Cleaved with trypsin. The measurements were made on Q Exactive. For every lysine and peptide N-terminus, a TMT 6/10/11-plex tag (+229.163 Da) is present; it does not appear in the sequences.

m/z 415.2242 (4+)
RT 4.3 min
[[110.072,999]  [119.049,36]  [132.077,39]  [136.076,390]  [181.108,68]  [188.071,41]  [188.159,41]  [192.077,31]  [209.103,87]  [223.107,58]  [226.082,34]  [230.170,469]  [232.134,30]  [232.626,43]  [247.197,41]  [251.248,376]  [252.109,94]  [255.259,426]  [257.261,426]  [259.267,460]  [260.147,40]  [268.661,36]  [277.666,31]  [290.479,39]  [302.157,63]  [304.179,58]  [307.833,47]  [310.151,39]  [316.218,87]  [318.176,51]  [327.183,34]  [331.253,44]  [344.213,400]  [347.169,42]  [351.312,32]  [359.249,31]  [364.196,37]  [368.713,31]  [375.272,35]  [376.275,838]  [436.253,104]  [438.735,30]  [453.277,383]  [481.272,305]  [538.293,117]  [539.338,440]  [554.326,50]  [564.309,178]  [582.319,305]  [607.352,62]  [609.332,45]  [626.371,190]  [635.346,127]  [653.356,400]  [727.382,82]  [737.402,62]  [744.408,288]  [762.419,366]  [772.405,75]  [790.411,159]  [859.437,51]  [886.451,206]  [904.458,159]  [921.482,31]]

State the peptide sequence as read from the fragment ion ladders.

With m/z 415.2242 and charge 4+, the precursor has a neutral mass of 1656.868 Da.

y series, C-terminal end first, starting from the mass of water plus a proton (19.018):
y1 376.275: +357.257 = K(+229.16)
y2 539.338: +163.063 = Y
y3 626.371: +87.033 = S
The gap from the last y ion to the whole peptide (MH+) is 1031.50, which corresponds to a stretch that the mass alone does not identify

b series, read from the N-terminus, starting from a proton (1.007):
b1 344.213: +343.206 = N with the terminal +229.16
b2 481.272: +137.059 = H
b3 582.319: +101.047 = T
b4 653.356: +71.037 = A
b5 790.411: +137.055 = H
b6 904.458: +114.047 = N

The complement of y 626.371 lies 128.05 from b 904.458: Q

With a calculated mass of 1656.874 Da, NHTAHNQSYK is the matched peptide.

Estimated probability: 0.99
Explained peaks:
376.275,y1
539.338,y2
626.371,y3
344.213,b1
481.272,b2
582.319,b3
653.356,b4
327.183,b4++
790.411,b5
904.458,b6
302.157,b6+++
359.249,y1-NH3
737.402,y4-NH3
368.713,y4-H2O++
232.134,b2-H2O++
232.626,b2-NH3++
564.309,b3-H2O
635.346,b4-H2O
318.176,b4-H2O++
772.405,b5-H2O
886.451,b6-H2O
316.218,a1
453.277,a2
554.326,a3
762.419,a5
181.108,internal AH-CO
209.103,internal AH
252.109,internal HN
310.151,internal HTA
110.072,Imm-H
136.076,Imm-Y
230.170,whole tag